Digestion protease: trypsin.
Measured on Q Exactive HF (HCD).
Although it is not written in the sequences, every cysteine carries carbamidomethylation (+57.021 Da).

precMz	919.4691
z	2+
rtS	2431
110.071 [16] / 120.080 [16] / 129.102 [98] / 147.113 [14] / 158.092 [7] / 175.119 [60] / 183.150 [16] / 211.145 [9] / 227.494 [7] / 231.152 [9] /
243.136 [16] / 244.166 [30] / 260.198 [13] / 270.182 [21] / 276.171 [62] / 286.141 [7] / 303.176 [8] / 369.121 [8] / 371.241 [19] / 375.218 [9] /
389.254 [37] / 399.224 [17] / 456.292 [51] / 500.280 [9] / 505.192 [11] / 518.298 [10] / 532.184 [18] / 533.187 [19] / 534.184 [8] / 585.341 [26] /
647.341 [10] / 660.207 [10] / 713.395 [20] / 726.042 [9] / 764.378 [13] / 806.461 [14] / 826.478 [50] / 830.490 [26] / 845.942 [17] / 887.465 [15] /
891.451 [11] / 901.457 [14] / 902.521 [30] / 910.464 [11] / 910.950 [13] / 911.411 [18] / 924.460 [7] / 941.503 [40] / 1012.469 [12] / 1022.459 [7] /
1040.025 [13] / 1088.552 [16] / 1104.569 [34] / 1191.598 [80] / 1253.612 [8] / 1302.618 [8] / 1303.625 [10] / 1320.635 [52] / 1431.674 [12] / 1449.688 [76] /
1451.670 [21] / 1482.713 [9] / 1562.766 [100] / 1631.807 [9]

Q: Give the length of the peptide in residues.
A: 15 residues.

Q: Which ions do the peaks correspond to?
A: Imm-F = 120.080 | y1-NH3 = 158.092 | y1 = 175.119 | int. PL-CO = 183.150 | int. PL = 211.145 | int. LE = 243.136 | b2 = 276.171 | b3-H2O = 371.241 | b3 = 389.254 | y4 = 456.292 | b4-H2O = 500.280 | b4 = 518.298 | y5 = 585.341 | b5 = 647.341 | y6 = 713.395 | y7 = 826.478 | y14²⁺ = 845.942 | p-H2O²⁺ = 910.464 | p-NH3²⁺ = 910.950 | y8 = 941.503 | b8 = 1012.469 | y9 = 1104.569 | y10 = 1191.598 | b10 = 1253.612 | y11-H2O = 1302.618 | y11-NH3 = 1303.625 | y11 = 1320.635 | y12-H2O = 1431.674 | y12 = 1449.688 | y13 = 1562.766

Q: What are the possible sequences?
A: FKLEESYDLQEPLAR
Conf.: secure, 99%

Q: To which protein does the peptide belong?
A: Leukocyte elastase inhibitor (SERPINB1, Q1JPB0), residues 275 to 289.

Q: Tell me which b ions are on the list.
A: b2, b3, b4, b5, b8 and b10.

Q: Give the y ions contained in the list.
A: y1, y4, y5, y6, y7, y8, y9, y10, y11, y12, y13 and y14.

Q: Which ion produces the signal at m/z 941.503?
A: m/z 941.503, ion y8, the last 8 residues (DLQEPLAR), charge 1+.